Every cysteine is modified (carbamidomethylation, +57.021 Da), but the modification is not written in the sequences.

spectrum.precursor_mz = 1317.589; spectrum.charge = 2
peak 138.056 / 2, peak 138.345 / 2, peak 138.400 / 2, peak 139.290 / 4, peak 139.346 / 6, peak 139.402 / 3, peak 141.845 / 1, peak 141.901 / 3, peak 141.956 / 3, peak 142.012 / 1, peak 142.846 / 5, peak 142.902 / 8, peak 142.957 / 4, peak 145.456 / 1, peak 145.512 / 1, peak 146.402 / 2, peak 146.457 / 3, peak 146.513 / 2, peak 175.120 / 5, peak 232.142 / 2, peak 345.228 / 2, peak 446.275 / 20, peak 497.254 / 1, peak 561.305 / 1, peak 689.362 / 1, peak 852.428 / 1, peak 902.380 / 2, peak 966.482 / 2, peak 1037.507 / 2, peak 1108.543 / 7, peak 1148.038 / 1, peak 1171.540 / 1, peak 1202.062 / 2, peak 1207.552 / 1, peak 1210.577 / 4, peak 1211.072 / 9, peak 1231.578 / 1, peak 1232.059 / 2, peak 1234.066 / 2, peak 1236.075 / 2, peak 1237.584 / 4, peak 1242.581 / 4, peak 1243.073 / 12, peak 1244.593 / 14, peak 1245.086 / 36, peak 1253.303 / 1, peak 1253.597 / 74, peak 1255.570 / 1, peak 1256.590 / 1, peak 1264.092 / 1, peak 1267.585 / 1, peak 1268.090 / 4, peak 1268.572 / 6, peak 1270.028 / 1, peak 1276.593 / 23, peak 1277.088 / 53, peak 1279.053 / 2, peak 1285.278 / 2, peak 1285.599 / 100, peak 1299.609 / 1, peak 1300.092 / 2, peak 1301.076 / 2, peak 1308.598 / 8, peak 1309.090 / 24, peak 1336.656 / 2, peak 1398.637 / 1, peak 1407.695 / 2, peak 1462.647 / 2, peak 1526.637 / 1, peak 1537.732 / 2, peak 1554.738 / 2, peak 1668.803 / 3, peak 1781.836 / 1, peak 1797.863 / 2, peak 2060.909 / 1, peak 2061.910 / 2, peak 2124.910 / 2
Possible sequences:
  QM[Oxidation]REM[Oxidation]EENFAVEAANYQDTIGR | 99%
Molecular formula: C108H168N32O41S2 | Matched intensity: 17% | Backbone bonds with an ion: 15 of 21 | Protein: Vimentin (VIM, P08670) | Neutral mass: 2633.163 Da
What each peak is: 1309.09 prec-NH3++; 446.28 y4+; 1308.60 prec-H2O++; 1108.54 y10+; 175.12 y1+; 1237.58 y11+; 1668.80 y15+; 1537.73 y14-NH3+; 2124.91 b18-CH4SO+; 1797.86 y16+; 1407.70 y13+; 232.14 y2+; 966.48 y8+; 1336.66 y12+; 1037.51 y9+; 345.23 y3+; 852.43 y7+; 1171.54 y20-NH3++; 561.31 y5+; 689.36 y6+; 1526.64 b12+

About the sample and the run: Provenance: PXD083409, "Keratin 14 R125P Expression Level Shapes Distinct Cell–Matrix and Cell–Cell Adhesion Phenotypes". The sample was sourced from Homo sapiens. Recorded for this sample: material: integrin adhesion complexes from keratinocytes; time: 72 h culture; extract: DTBP-crosslinked integrin adhesion complex isolation, in-gel trypsin digestion. Proteolytic enzyme: trypsin. Spectrometer: Q Exactive HF.